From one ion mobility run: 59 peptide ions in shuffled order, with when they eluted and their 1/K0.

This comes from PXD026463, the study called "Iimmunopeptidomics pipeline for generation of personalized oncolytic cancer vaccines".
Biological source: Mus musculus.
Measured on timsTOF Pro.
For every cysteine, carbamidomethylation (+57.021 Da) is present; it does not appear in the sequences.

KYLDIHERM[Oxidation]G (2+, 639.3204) RT 10.2 min; 1/K0 = 0.969
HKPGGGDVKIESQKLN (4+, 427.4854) RT 9.5 min; 1/K0 = 0.800
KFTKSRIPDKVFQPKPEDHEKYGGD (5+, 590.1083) RT 11.7 min; 1/K0 = 0.956
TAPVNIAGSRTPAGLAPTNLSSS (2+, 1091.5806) RT 20.6 min; 1/K0 = 1.235
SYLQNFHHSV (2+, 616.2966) RT 13.6 min; 1/K0 = 0.976
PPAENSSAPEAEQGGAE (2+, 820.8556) RT 11.8 min; 1/K0 = 1.055
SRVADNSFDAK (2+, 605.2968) RT 9.2 min; 1/K0 = 0.947
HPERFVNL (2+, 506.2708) RT 13.6 min; 1/K0 = 0.867
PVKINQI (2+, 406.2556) RT 16.3 min; 1/K0 = 0.762
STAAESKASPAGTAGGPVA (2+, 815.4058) RT 11.5 min; 1/K0 = 1.076
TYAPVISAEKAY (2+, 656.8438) RT 17.8 min; 1/K0 = 0.956
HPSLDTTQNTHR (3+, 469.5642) RT 3.5 min; 1/K0 = 0.806
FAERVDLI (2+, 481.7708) RT 20.8 min; 1/K0 = 0.847
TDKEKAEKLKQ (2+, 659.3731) RT 11.0 min; 1/K0 = 0.991
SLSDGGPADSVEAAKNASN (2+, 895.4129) RT 14.7 min; 1/K0 = 1.109
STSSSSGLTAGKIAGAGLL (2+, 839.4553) RT 21.9 min; 1/K0 = 1.112
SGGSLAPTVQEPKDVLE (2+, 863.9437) RT 19.8 min; 1/K0 = 1.109
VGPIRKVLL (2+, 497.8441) RT 15.9 min; 1/K0 = 0.890
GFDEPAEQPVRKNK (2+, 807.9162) RT 12.6 min; 1/K0 = 1.091
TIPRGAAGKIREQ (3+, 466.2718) RT 9.2 min; 1/K0 = 0.831
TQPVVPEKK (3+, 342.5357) RT 2.2 min; 1/K0 = 0.693
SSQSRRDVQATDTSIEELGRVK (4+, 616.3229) RT 13.7 min; 1/K0 = 0.929
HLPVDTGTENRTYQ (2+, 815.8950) RT 12.7 min; 1/K0 = 1.066
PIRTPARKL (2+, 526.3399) RT 12.8 min; 1/K0 = 0.899
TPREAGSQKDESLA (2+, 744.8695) RT 8.9 min; 1/K0 = 1.034
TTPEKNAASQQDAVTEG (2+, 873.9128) RT 10.5 min; 1/K0 = 1.103
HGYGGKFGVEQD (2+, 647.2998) RT 11.5 min; 1/K0 = 0.965
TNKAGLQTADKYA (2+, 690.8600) RT 10.6 min; 1/K0 = 1.013
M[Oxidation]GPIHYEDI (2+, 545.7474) RT 16.6 min; 1/K0 = 0.866
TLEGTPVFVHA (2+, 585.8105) RT 19.9 min; 1/K0 = 0.920
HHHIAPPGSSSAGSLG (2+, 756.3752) RT 10.4 min; 1/K0 = 1.055
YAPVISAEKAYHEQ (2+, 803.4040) RT 15.4 min; 1/K0 = 1.143
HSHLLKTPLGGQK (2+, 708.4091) RT 9.6 min; 1/K0 = 1.040
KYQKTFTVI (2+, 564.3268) RT 14.1 min; 1/K0 = 0.936
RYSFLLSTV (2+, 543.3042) RT 23.9 min; 1/K0 = 0.885
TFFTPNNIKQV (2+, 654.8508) RT 20.2 min; 1/K0 = 0.954
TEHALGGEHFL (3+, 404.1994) RT 15.5 min; 1/K0 = 0.755
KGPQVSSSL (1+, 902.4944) RT 11.4 min; 1/K0 = 1.136
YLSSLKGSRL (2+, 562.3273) RT 15.3 min; 1/K0 = 0.948
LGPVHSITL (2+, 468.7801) RT 19.9 min; 1/K0 = 0.840
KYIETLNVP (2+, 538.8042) RT 19.4 min; 1/K0 = 0.876
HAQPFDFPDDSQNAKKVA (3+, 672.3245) RT 15.1 min; 1/K0 = 0.913
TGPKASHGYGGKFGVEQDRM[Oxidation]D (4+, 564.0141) RT 10.1 min; 1/K0 = 0.918
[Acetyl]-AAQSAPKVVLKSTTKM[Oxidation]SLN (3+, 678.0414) RT 15.5 min; 1/K0 = 0.980
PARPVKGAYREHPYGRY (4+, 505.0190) RT 9.6 min; 1/K0 = 0.852
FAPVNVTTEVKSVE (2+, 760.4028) RT 20.4 min; 1/K0 = 1.052
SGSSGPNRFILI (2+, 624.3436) RT 23.0 min; 1/K0 = 0.941
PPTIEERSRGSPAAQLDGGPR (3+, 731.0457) RT 13.4 min; 1/K0 = 0.967
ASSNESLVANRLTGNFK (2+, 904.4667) RT 16.9 min; 1/K0 = 1.233
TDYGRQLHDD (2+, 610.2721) RT 9.9 min; 1/K0 = 0.956
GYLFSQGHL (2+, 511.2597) RT 20.1 min; 1/K0 = 0.890
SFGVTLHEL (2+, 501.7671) RT 21.5 min; 1/K0 = 0.873
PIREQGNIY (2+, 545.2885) RT 15.6 min; 1/K0 = 0.874
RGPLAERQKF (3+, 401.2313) RT 9.2 min; 1/K0 = 0.780
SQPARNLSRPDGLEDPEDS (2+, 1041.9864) RT 14.1 min; 1/K0 = 1.189
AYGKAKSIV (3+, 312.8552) RT 7.4 min; 1/K0 = 0.717
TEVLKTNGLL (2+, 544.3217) RT 19.7 min; 1/K0 = 0.908
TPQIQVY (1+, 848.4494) RT 16.4 min; 1/K0 = 1.073
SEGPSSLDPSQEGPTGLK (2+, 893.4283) RT 16.9 min; 1/K0 = 1.073